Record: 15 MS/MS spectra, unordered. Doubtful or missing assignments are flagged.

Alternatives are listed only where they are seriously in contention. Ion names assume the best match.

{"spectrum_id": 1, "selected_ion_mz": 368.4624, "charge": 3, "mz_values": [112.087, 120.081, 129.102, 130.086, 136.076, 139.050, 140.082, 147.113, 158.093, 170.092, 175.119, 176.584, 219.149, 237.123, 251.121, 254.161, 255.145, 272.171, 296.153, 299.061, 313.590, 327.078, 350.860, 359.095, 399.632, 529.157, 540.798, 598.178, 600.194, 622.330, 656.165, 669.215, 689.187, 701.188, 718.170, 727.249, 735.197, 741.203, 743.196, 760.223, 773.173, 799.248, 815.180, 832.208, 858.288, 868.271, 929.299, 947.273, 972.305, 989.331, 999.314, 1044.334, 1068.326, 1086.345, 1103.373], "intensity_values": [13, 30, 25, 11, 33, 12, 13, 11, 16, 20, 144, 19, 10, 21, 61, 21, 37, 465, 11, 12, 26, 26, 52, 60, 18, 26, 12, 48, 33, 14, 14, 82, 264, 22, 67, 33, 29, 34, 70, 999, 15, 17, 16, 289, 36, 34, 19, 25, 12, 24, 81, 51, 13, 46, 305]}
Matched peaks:
m/z 175.119: y1 +R
m/z 272.171: y2 +P
m/z 727.249: y6
m/z 858.288: y7 +M
m/z 989.331: y8 +M
m/z 832.208: b7
m/z 158.093: y1-NH3
m/z 254.161: y2-H2O
m/z 255.145: y2-NH3
m/z 972.305: y8-NH3
m/z 815.180: b7-NH3
m/z 1103.373: precursor
m/z 112.087: immonium R-NH3
Candidate: NMMAAC(cam)DPR with a calcium ion in place of two protons (+37.947 Da) (unlocalised) (probable)

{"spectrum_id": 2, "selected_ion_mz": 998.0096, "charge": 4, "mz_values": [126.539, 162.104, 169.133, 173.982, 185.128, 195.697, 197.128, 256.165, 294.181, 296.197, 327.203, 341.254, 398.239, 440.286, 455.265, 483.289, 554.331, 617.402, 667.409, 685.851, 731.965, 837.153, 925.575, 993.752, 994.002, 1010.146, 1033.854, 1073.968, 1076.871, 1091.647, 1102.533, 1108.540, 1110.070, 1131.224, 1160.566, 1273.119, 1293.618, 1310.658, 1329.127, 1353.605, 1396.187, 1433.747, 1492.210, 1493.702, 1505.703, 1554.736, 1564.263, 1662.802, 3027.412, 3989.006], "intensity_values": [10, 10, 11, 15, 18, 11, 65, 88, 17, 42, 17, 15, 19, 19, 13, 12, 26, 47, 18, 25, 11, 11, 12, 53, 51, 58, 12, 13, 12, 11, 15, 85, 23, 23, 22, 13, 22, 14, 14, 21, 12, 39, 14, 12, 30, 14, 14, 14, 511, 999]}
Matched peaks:
m/z 294.181: y2 +FK
m/z 617.402: y5 +PII
m/z 1433.747: y12
m/z 1293.618: y22^2
m/z 1329.127: y23^2 +A
m/z 3027.412: y27
m/z 185.128: b2 +AI
m/z 256.165: b3 +A
m/z 440.286: b5 +IA
m/z 667.409: b8 +AGV
m/z 1110.070: b23^2
m/z 1505.703: y27-NH3^2
m/z 1554.736: y28-H2O^2
m/z 993.752: precursor-NH3^4
m/z 3989.006: precursor
m/z 296.197: internal VPV
m/z 327.203: internal AIAA
m/z 994.002: precursor-NH3^4 isotope
Candidate: AIAIAAGVPVVPGTDAPITSLHEAHEFSNTYGFPIIFK + a calcium ion in place of two protons (+37.947 Da) (site open) (possible)

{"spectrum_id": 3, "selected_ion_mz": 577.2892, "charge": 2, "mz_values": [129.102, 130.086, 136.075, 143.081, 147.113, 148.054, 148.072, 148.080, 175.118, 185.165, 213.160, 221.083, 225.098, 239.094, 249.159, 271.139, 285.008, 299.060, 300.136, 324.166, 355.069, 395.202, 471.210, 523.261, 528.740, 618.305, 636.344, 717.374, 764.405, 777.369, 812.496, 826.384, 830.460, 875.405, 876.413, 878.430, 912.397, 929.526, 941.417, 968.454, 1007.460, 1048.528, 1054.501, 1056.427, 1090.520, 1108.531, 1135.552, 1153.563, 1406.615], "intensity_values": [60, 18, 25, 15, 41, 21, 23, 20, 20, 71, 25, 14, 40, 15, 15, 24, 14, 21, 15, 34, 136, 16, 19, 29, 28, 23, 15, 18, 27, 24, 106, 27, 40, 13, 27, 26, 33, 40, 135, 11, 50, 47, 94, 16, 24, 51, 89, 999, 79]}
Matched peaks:
m/z 147.113: y1 +K
m/z 826.384: y7
m/z 941.417: y8 +D
m/z 471.210: y8^2
m/z 1054.501: y9 +L
m/z 213.160: b2 +VL
m/z 777.369: b7
m/z 878.430: b8 +T
m/z 1007.460: b9 +E
m/z 129.102: y1-H2O
m/z 130.086: y1-NH3
m/z 185.165: a2
m/z 1153.563: precursor
Candidate: VLDNAIETEK, carrying a sodium ion in place of a proton (+21.982 Da) at an undetermined site (probable)

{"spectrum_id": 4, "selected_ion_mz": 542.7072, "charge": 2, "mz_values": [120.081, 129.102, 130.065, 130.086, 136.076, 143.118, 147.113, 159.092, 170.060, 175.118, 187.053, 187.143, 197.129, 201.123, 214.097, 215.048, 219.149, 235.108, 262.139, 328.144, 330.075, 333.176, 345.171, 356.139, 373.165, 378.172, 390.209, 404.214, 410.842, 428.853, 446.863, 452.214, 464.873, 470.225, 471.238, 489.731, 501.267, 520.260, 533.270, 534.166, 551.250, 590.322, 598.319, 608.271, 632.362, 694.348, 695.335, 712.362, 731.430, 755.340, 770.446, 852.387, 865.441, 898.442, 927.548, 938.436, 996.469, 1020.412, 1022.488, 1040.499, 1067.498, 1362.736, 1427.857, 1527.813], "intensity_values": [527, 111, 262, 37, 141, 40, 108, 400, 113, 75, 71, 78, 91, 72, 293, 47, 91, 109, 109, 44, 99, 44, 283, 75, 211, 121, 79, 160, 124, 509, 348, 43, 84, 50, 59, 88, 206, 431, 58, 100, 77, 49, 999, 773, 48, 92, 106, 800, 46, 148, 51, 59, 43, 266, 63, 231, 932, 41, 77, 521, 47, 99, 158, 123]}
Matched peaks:
m/z 147.113: y1 +K
m/z 262.139: y2 +D
m/z 333.176: y3 +A
m/z 404.214: y4 +A
m/z 551.250: y5 +M(ox)
m/z 608.271: y6 +G
m/z 755.340: y7 +F
m/z 378.172: y7^2
m/z 215.048: b2 +C(pyrocam)A
m/z 330.075: b3 +D
m/z 534.166: b5 +FG
m/z 129.102: y1-H2O
m/z 130.086: y1-NH3
m/z 187.053: a2
m/z 120.081: immonium F
Candidate: C(pyrocam)ADFGM(ox)AADK (likely)

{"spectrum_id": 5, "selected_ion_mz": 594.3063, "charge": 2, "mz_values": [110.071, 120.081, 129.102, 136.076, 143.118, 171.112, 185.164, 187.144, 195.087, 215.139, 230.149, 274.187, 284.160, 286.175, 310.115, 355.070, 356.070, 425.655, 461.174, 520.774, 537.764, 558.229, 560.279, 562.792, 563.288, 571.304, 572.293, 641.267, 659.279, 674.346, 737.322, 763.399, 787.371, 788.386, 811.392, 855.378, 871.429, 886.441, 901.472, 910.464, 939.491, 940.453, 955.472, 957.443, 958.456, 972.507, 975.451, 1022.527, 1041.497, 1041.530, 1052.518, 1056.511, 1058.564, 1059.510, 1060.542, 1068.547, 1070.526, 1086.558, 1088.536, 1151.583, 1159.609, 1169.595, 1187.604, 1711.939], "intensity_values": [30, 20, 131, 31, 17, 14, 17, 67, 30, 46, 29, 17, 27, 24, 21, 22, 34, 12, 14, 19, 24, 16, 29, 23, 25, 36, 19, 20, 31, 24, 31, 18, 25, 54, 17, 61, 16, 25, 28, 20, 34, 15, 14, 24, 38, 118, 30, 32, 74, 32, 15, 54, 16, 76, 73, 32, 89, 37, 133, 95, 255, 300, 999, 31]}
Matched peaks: no ion series assigned
Candidate: no peptide assigned

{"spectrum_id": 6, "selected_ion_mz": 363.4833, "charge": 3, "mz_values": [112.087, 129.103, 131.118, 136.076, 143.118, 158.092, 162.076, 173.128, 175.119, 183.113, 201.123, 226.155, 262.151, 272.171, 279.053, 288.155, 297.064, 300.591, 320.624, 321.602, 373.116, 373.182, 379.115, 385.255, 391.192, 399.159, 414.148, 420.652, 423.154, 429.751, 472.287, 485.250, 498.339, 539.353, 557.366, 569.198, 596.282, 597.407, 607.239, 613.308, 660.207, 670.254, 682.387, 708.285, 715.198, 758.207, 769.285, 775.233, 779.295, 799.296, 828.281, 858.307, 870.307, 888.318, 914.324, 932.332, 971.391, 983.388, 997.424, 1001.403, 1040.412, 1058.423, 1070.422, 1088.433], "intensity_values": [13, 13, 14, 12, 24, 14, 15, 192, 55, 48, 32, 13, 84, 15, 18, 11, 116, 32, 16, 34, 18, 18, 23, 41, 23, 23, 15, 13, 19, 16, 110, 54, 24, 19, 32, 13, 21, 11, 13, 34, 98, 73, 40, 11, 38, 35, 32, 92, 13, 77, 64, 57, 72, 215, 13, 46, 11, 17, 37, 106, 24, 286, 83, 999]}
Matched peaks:
m/z 175.119: y1 +R
m/z 262.151: y2 +S
m/z 391.192: y3 +E
m/z 775.233: y6 +D(ca)AC(cam)
m/z 888.318: y7 +L
m/z 1001.403: y8 +L
m/z 201.123: b2 +SL
m/z 914.324: b8
m/z 158.092: y1-NH3
m/z 373.182: y3-H2O
m/z 758.207: y6-NH3
m/z 379.115: y6-H2O^2
m/z 870.307: y7-H2O
m/z 983.388: y8-H2O
m/z 183.113: b2-H2O
m/z 173.128: a2
m/z 1088.433: precursor
m/z 112.087: immonium R-NH3
Candidate: SLLDAC(cam)ESR, carrying a calcium ion in place of two protons (+37.947 Da) at an undetermined site (probable)

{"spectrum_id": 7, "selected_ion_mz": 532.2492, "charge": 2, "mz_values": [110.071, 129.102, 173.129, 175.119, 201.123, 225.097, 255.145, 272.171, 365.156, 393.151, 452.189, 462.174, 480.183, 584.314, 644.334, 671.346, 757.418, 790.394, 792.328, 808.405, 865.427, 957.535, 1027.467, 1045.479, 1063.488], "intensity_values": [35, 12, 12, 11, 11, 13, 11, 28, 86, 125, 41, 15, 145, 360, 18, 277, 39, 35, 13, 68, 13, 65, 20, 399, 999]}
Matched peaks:
m/z 175.119: y1 +R
m/z 272.171: y2 +P
m/z 584.314: y5 +PSQ
m/z 671.346: y6 +S
m/z 808.405: y7 +H
m/z 865.427: y8 +G
m/z 393.151: b4
m/z 480.183: b5 +S
m/z 792.328: b8 +PSQ
m/z 255.145: y2-NH3
m/z 790.394: y7-H2O
m/z 462.174: b5-H2O
m/z 365.156: a4
m/z 452.189: a5
m/z 1063.488: precursor
m/z 110.071: immonium H
Candidate: TN(-nh3)GHSPSQPR (likely)

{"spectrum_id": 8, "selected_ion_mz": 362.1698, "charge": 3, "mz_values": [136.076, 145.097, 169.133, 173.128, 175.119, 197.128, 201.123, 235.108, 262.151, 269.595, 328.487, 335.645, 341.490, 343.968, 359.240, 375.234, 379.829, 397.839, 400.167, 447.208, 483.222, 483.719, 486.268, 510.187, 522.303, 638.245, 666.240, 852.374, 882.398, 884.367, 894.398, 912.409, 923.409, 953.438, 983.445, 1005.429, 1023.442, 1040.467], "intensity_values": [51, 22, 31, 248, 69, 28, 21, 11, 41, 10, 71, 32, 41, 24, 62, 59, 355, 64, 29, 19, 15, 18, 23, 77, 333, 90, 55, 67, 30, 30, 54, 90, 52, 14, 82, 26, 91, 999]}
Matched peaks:
m/z 175.119: y1 +R
m/z 262.151: y2 +S
m/z 375.234: y3 +L
m/z 335.645: y5^2 +E(ca)Q
m/z 400.167: y6^2 +E
m/z 912.409: y7 +L
m/z 983.445: y8 +A
m/z 328.487: y8^3
m/z 486.268: y4-NH3
m/z 894.398: y7-H2O
m/z 483.222: y8-H2O^2
m/z 145.097: a2
Candidate: TALEEQLSR with a calcium ion in place of two protons (+37.947 Da) (unlocalised) (probable)

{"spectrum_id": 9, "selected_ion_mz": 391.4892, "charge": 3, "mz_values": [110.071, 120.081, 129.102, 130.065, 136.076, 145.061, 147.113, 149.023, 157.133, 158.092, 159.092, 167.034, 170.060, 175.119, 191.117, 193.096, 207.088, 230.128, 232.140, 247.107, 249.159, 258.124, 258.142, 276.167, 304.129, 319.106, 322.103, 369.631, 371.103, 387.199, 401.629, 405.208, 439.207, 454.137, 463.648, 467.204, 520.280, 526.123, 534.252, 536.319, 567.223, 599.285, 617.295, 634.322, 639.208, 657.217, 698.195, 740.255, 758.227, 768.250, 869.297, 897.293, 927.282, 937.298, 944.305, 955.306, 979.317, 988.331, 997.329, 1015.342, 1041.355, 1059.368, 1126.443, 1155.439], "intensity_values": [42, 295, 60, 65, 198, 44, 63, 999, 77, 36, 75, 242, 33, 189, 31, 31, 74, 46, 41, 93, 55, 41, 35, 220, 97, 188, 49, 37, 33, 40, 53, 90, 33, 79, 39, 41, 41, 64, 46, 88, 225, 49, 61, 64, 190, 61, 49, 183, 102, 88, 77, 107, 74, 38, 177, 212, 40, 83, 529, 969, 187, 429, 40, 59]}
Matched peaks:
m/z 175.119: y1 +R
m/z 276.167: y2 +T
m/z 405.208: y3 +E
m/z 534.252: y4 +E
m/z 401.629: y6^2 +D(ca)D
m/z 988.331: y7 +W
m/z 1059.368: y8 +A
m/z 639.208: b5
m/z 768.250: b6 +E
m/z 897.293: b7 +E
m/z 158.092: y1-NH3
m/z 387.199: y3-H2O
m/z 1041.355: y8-H2O
m/z 157.133: a2
m/z 740.255: a6
m/z 869.297: a7
m/z 526.123: internal AWD(ca)D
m/z 159.092: immonium W
Candidate: IAWDDEETR plus a calcium ion in place of two protons (+37.947 Da), site not determined (probable)

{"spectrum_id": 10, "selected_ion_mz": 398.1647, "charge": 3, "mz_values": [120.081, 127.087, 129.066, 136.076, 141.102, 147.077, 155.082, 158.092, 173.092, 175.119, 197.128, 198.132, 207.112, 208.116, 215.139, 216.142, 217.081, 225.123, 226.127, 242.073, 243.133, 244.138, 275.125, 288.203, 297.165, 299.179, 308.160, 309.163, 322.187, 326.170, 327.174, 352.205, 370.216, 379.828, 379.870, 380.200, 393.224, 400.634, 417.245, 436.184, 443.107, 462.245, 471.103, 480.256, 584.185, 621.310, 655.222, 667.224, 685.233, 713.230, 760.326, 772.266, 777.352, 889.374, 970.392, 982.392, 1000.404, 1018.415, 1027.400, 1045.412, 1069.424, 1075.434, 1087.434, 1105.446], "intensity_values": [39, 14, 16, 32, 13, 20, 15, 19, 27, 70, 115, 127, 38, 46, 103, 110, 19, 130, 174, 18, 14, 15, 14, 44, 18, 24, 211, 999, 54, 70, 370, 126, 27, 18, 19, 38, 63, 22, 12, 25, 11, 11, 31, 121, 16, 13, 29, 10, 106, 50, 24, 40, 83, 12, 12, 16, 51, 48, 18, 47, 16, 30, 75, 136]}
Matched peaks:
m/z 175.119: y1 +R
m/z 322.187: y2 +F
m/z 393.224: y3 +A
m/z 480.256: y4 +S
m/z 760.326: y6 +IE(ca)
m/z 889.374: y7 +E
m/z 1018.415: y8 +E
m/z 1105.446: y9 +S
m/z 713.230: b6
m/z 158.092: y1-NH3
m/z 462.245: y4-H2O
m/z 436.184: y7-H2O^2
m/z 1000.404: y8-H2O
m/z 1087.434: y9-H2O
m/z 147.077: a2
m/z 685.233: a6
m/z 120.081: immonium F
Candidate: SSEEIESAFR, carrying a calcium ion in place of two protons (+37.947 Da) at an undetermined site (probable)

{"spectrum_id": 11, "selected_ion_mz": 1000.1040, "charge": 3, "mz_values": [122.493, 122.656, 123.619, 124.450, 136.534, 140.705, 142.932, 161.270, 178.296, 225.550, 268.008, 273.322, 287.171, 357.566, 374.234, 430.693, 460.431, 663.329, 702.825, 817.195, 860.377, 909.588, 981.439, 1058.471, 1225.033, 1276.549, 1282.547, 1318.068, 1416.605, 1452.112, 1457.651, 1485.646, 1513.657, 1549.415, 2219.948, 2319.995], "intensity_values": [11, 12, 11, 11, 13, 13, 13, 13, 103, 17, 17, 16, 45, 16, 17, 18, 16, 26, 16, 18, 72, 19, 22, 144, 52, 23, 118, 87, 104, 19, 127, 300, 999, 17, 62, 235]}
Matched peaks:
m/z 860.377: y7
m/z 430.693: y7^2
m/z 1058.471: y9 +PT
m/z 1416.605: y12 +PC(cam)T
m/z 1513.657: y13 +P
m/z 2219.948: y20
m/z 1225.033: y22^2 +QT
m/z 1282.547: y23^2 +D
m/z 1318.068: y24^2 +A
m/z 1485.646: b14
m/z 1457.651: a14
Candidate: YSLADQTSGDQSPLPPC(cam)TPTPPC(cam)AEMR and a sodium ion in place of a proton (+21.982 Da), position not fixed by the fragments (possible)

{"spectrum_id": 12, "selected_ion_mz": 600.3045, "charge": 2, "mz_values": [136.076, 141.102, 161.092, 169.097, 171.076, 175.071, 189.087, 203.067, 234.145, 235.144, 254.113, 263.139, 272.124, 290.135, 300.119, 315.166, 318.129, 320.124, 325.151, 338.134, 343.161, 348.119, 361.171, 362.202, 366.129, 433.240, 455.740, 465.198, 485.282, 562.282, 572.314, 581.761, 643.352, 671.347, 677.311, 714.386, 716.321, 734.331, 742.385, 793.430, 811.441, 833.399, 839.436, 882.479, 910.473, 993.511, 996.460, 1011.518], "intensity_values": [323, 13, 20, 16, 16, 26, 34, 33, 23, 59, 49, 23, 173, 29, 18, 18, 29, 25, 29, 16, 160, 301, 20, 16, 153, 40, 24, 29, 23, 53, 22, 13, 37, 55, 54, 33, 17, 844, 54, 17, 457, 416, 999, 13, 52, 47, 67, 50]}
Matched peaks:
m/z 485.282: y4
m/z 671.347: y6 +AS(fo)
m/z 742.385: y7 +A
m/z 839.436: y8 +P
m/z 910.473: y9 +A
m/z 455.740: y9^2
m/z 1011.518: y10 +T
m/z 189.087: b2 +TS
m/z 290.135: b3 +T
m/z 361.171: b4 +A
m/z 993.511: y10-H2O
m/z 171.076: b2-H2O
m/z 272.124: b3-H2O
m/z 343.161: b4-H2O
m/z 161.092: a2
Candidate: TSTAPAAS(fo)PNVR (possible)

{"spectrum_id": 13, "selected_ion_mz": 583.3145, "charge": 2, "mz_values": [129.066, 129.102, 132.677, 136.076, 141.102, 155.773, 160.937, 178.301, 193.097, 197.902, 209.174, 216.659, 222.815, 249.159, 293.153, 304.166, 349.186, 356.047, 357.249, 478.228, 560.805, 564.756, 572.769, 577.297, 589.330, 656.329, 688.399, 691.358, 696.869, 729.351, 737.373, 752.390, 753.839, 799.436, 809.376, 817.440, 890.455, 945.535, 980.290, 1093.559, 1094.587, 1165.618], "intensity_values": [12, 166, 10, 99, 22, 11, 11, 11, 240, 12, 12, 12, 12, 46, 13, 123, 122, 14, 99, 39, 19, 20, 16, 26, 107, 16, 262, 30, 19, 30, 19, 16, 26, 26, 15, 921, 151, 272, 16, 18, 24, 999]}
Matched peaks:
m/z 589.330: y5
m/z 688.399: y6 +V
m/z 817.440: y7 +E
m/z 945.535: y8 +K
m/z 349.186: b2 +(cam)-YK
m/z 478.228: b3 +E
m/z 577.297: b4 +V
m/z 890.455: b7 +AEL
m/z 799.436: y7-H2O
m/z 193.097: a1
m/z 1165.618: precursor
m/z 136.076: immonium Y
Candidate: (cam)-YKEVAELTR (likely) or YK(cam)EVAELTR (unlikely)

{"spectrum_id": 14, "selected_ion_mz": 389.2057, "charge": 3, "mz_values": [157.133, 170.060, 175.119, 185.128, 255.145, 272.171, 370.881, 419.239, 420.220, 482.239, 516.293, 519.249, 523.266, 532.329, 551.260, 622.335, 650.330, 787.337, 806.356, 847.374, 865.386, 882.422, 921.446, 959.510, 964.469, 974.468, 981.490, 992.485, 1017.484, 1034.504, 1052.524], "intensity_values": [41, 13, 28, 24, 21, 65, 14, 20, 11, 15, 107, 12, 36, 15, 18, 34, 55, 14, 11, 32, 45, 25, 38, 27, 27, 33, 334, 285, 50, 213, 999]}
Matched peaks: no ion series assigned
Candidate: no confident match

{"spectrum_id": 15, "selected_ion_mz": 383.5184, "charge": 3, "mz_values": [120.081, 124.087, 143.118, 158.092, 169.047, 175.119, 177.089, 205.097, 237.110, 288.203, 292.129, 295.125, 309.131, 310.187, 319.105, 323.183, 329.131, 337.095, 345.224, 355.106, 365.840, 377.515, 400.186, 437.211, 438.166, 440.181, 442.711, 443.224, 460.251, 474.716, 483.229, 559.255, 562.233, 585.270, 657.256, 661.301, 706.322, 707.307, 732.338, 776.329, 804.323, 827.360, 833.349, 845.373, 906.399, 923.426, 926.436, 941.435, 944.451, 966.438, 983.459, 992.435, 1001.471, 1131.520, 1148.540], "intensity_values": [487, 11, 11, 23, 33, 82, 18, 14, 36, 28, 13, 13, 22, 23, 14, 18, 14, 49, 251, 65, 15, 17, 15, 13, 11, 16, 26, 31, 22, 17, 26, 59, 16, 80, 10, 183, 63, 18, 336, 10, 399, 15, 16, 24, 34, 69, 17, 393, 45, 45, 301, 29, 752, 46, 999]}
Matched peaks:
m/z 175.119: y1 +R
m/z 288.203: y2 +L
m/z 345.224: y3 +G
m/z 437.211: y7^2
m/z 944.451: y8 +A
m/z 1001.471: y9 +G
m/z 205.097: b2 +FG
m/z 804.323: b7
m/z 158.092: y1-NH3
m/z 926.436: y8-H2O
m/z 983.459: y9-H2O
m/z 776.329: a7
m/z 377.515: precursor-H2O^3
m/z 1148.540: precursor
m/z 292.129: internal GAY
m/z 120.081: immonium F
Candidate: FGAYIVDGLR with a calcium ion in place of two protons (+37.947 Da); the site is not settled (probable)

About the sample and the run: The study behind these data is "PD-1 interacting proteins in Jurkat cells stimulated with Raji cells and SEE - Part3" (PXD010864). The origin of the sample is Homo sapiens. The proteins were cleaved with trypsin. Measured on Orbitrap Fusion Lumos. These are deconvoluted peaks, so an ion of higher charge, the precursor included, can appear at its 1+ m/z.